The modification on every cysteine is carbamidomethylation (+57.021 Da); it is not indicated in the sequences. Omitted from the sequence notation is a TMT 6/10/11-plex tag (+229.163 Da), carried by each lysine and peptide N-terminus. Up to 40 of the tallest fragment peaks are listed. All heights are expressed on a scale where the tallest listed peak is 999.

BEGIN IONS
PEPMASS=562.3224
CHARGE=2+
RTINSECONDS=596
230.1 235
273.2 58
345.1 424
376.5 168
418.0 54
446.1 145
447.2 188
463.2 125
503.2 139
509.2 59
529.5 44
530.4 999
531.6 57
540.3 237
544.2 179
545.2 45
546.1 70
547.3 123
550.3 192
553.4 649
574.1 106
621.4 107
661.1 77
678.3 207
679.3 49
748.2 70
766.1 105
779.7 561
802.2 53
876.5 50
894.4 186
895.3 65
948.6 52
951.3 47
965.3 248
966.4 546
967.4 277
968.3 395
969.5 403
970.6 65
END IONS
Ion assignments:
463.2  y2 +SK
550.3  y3 +S
621.4  y4 +A
678.3  y5 +G
779.7  y6 +T
345.1  b1 +D
446.1  b2 +T
503.2  b3 +G
574.1  b4 +A
748.2  b6 +SS
553.4  prec-H2O++
679.3  y5 isotope
ID: DTGASSK (high, 99%)
Theoretical neutral mass: 1122.6286 Da
Share of listed intensity explained: 35%
Cleavages seen: 6 of 6
Source protein: RNA-binding protein 10 (Rbm10, Q99KG3)
Position in protein: 628-634
Organism: Mus musculus

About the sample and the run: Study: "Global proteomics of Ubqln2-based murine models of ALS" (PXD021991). The study's record names Homo sapiens and Mus musculus. The study asks how loss or mutation of the proteasome shuttle UBQLN2, linked to familial ALS/FTD, changes the proteome of mouse neural tissue. This dataset is one TMT10-plex of hippocampus from Ubqln2 knockout and wild-type littermate male mice. It was split into 12 high-pH reversed-phase fractions, each analysed by SPS-MS3. The protein sample was treated with trypsin for digestion. Peptides were fragmented with CID. Expect fragment mass errors of up to 0.5 m/z.